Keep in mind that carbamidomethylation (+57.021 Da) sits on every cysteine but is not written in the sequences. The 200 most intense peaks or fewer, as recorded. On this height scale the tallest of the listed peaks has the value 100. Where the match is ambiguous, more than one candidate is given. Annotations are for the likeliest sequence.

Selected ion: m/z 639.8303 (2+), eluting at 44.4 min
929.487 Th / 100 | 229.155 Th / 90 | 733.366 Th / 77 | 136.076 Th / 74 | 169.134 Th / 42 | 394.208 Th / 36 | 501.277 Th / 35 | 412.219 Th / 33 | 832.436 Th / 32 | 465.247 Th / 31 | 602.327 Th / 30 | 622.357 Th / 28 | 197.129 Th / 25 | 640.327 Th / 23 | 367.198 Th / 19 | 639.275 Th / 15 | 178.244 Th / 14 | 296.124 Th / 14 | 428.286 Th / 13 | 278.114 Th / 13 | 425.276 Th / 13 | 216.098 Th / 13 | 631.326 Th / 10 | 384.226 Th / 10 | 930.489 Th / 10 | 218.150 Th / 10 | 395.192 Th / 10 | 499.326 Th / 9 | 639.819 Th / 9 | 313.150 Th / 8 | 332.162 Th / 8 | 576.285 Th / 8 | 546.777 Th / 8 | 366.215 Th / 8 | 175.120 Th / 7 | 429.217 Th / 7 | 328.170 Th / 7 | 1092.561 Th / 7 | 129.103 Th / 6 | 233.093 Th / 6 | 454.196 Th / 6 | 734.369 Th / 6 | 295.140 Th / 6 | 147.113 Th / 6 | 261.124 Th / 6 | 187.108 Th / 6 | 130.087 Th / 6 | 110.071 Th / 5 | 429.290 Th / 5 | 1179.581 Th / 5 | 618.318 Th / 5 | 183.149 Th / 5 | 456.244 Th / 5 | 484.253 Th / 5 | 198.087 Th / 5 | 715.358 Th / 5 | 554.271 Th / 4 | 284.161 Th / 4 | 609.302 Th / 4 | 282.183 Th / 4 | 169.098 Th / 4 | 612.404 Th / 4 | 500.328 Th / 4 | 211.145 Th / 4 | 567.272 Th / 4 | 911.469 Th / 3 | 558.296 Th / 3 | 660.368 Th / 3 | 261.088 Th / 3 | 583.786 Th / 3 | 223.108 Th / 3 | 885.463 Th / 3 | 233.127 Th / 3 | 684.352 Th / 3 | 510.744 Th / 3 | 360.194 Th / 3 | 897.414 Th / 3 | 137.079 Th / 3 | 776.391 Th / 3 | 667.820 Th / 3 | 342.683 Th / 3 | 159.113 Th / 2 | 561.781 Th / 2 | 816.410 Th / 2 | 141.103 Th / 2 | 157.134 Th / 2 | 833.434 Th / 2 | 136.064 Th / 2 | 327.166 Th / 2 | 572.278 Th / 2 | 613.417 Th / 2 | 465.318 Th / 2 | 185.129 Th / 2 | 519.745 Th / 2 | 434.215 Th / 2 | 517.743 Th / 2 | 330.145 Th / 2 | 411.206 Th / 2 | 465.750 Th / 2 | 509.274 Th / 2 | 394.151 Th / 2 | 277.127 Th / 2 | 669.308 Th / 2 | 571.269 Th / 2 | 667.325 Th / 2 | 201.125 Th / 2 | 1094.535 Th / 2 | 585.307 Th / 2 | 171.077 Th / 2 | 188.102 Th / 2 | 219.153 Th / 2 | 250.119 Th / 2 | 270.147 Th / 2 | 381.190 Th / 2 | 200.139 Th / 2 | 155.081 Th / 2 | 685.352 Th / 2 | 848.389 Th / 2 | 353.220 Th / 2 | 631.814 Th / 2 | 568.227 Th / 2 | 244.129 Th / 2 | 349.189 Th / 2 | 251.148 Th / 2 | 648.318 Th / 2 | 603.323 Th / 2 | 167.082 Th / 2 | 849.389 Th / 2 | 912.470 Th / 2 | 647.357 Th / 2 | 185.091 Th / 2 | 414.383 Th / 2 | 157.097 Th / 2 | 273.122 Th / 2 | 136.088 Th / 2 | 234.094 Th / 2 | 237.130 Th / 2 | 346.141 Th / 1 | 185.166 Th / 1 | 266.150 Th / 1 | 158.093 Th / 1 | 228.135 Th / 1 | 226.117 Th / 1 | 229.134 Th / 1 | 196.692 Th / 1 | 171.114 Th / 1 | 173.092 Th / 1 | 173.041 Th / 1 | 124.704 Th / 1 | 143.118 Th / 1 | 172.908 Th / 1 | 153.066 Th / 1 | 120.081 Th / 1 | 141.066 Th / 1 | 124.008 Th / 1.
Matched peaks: 136.076 imm Y; 137.079 imm Y+i; 157.097 PS-CO internal; 158.093 y1-NH3; 159.113 a2; 167.082 PS-H2O internal; 169.098 b2-H2O; 169.134 PV-CO internal; 175.120 y1; 185.091 PS internal; 187.108 b2; 197.129 PV internal; 233.093 MT internal; 233.127 YP-CO internal; 261.124 YP internal; 327.166 PSAA internal; 328.170 PVM internal; 332.162 b3-H2O; 360.194 YPV internal; 429.217 b4-H2O; 456.244 y9-H2O^2; 465.247 y9^2; 465.750 y9^2+i; 484.253 y5-NH3; 501.277 y5; 546.777 y10^2; 602.327 y6; 715.358 y7-H2O; 733.366 y7; 734.369 y7+i; 832.436 y8; 833.434 y8+i; 911.469 y9-H2O; 912.470 y9-H2O+i; 929.487 y9; 930.489 y9+i; 1092.561 y10; 1179.581 y11
First choice: VSYPVMTPSAAR (0.99)
Calculated mass: 1277.6438 Da
Matched intensity: 47%
Precursor neutral mass: 1277.646 Da

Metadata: The sample under study is from Moorella thermoacetica ATCC 39073. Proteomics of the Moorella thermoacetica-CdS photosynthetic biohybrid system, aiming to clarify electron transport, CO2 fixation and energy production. Proteolysis was carried out with trypsin. Instrument and fragmentation method: Orbitrap Fusion Lumos, HCD.